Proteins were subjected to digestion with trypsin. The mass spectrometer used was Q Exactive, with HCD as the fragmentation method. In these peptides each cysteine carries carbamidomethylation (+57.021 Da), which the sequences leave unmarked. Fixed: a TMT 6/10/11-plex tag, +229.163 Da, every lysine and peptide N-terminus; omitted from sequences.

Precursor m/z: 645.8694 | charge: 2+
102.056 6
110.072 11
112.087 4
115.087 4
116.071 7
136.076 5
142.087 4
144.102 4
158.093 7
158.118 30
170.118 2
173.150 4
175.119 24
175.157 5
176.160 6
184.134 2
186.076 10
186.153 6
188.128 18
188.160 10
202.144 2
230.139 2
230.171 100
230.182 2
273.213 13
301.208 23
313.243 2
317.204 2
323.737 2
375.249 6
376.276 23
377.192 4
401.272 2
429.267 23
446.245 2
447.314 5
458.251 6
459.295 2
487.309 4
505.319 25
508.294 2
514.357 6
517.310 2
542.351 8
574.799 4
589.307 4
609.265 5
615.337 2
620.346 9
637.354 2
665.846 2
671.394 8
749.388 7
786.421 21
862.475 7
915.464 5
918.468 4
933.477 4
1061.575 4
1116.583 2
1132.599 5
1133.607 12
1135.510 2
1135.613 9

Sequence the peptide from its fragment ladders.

Precursor m/z 645.8694, charge 2+, neutral mass 1289.724 Da.

y series, C-terminal end first, starting from the mass of water plus a proton (19.018):
y1 376.276: +357.258 = K(+229.16)
y2 505.319: +129.043 = E
y3 620.346: +115.027 = perhaps D
y4 749.388: +129.042 = E
y5 862.475: +113.087 = L/I
Going from the last y ion to the whole peptide (MH+): 428.26 = possibly A + Q, after taking off the terminal +229.16 (order not shown)

b ladder from the N-terminus, baseline proton = 1.007:
b1 301.208: +300.201 = A with the terminal +229.16
b2 429.267: +128.059 = Q
b3 542.351: +113.084 = L/I
b4 671.394: +129.043 = E
b5 786.421: +115.027 = perhaps D
b6 915.464: +129.043 = E
Step from the last b ion to MH+ less water: 357.26 = K(+229.16)

Combined: AQLE{115.027}EK. These steps give only the mass of each gap. L is written for L/I.

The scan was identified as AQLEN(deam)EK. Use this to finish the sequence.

- N(deam): calculated 115.027, observed 115.027
Calculated mass 1289.723 Da; observed 1289.724 Da.

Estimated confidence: 0.99
Annotated peaks: 102.056 imm(E), 230.171 intact tag, 273.213 a1, 301.208 b1, 376.276 y1, 401.272 a2, 429.267 b2, 487.309 y2-H2O, 505.319 y2, 514.357 a3, 542.351 b3, 620.346 y3, 637.354 p-NH3^2, 671.394 b4, 749.388 y4, 786.421 b5, 862.475 y5, 915.464 b6